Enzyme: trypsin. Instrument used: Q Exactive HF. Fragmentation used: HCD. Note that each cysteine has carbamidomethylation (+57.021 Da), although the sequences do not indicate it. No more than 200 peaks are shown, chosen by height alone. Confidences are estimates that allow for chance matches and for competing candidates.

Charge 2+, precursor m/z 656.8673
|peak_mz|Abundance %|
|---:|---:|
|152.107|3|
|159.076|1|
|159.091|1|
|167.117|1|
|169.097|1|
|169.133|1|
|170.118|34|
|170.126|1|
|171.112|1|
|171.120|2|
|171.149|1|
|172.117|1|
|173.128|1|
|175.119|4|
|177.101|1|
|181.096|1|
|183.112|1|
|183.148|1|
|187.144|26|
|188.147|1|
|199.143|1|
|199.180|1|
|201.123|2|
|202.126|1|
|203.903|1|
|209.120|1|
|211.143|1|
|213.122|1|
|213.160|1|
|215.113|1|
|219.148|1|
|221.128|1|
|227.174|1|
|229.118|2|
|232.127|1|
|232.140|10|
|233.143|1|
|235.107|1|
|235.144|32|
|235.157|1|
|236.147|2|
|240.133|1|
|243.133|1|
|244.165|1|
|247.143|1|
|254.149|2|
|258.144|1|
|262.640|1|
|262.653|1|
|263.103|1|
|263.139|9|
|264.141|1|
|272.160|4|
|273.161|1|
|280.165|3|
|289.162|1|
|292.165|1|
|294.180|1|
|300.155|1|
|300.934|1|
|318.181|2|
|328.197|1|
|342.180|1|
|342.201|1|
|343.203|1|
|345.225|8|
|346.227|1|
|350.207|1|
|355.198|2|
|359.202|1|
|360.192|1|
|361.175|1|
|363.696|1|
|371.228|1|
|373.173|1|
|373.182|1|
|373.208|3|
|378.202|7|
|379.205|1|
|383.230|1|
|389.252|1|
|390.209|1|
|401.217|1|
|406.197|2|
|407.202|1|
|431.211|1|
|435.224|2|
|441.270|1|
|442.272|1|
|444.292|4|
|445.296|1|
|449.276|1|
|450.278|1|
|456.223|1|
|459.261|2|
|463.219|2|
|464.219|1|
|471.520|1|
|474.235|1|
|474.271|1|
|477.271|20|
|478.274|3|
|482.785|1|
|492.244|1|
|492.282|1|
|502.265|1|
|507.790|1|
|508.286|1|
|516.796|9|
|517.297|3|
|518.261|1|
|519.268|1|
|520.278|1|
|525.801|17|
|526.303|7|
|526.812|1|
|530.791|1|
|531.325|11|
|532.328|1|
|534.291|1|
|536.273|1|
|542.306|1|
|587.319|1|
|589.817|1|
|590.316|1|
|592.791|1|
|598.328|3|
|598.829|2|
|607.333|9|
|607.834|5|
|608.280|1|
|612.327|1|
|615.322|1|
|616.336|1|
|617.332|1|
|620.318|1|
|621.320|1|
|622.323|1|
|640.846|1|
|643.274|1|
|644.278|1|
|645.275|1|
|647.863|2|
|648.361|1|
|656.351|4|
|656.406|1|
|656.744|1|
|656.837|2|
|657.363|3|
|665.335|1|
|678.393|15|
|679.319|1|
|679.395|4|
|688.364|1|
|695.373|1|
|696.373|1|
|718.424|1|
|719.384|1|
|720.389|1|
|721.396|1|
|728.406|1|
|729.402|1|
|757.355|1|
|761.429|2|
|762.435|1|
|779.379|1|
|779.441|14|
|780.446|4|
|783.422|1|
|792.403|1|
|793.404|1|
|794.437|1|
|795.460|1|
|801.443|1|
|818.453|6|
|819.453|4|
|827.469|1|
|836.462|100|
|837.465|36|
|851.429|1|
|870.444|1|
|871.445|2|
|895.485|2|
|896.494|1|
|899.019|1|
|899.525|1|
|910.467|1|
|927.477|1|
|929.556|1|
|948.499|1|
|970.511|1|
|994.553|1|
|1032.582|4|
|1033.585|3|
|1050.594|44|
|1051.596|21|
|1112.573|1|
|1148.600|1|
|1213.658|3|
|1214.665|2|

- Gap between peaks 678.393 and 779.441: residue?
  The spacing comes out at 101.048. That corresponds to threonine (T), residue mass 101.048.

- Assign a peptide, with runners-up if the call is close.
    VYK[+86.0368]GTFSVLGR (prob. 90%)

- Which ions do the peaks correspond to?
  int GT at 159.076 | int LG at 171.112 | int LG isotope at 172.117 | y1+ at 175.119 | int VL at 213.160 | y2-NH3+ at 215.113 | y2+ at 232.140 | y2+ isotope at 233.143 | int FS at 235.107 | a2+ at 235.144 | a2+ isotope at 236.147 | int K[+86.0368]G-CO at 244.165 | b2+ at 263.139 | b2+ isotope at 264.141 | int K[+86.0368]G at 272.160 | int K[+86.0368]G isotope at 273.161 | y3-NH3+ at 328.197 | y3+ at 345.225 | y3+ isotope at 346.227 | int YK[+86.0368]-CO at 350.207 | int K[+86.0368]GT-H2O at 355.198 | int K[+86.0368]GT at 373.208 | int YK[+86.0368] at 378.202 | int YK[+86.0368] isotope at 379.205 | b7++ at 435.224 | y4+ at 444.292 | y4+ isotope at 445.296 | a3+ at 449.276 | a3+ isotope at 450.278 | b3-H2O+ at 459.261 | b3+ at 477.271 | b3+ isotope at 478.274 | y9-H2O++ at 516.796 | y9-H2O++ isotope at 517.297 | int K[+86.0368]GTF at 520.278 | y9++ at 525.801 | y9++ isotope at 526.303 | y5+ at 531.325 | y5+ isotope at 532.328 | b4+ at 534.291 | int YK[+86.0368]GT at 536.273 | y10-H2O++ at 598.328 | y10-H2O++ isotope at 598.829 | y10++ at 607.333 | y10++ isotope at 607.834 | b5-H2O+ at 617.332 | precursor-H2O++ at 647.863 | precursor-H2O++ isotope at 648.361 | y6+ at 678.393 | y6+ isotope at 679.395 | y7-H2O+ at 761.429 | y7-H2O+ isotope at 762.435 | y7+ at 779.441 | y7+ isotope at 780.446 | y8-H2O+ at 818.453 | y8-H2O+ isotope at 819.453 | y8+ at 836.462 | y8+ isotope at 837.465 | b7-H2O+ at 851.429 | y9-H2O+ at 1032.582 | y9-H2O+ isotope at 1033.585 | y9+ at 1050.594 | y9+ isotope at 1051.596 | y10+ at 1213.658 | y10+ isotope at 1214.665

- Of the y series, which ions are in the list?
  y1, y2, y3, y4, y5, y6, y7, y8, y9 and y10.

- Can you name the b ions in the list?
  b2, b3, b4 and b7.

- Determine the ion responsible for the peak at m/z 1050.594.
  The peak at m/z 1050.594 is assigned to y9+, which represents the last 9 residues (KGTFSVLGR), charge 1+.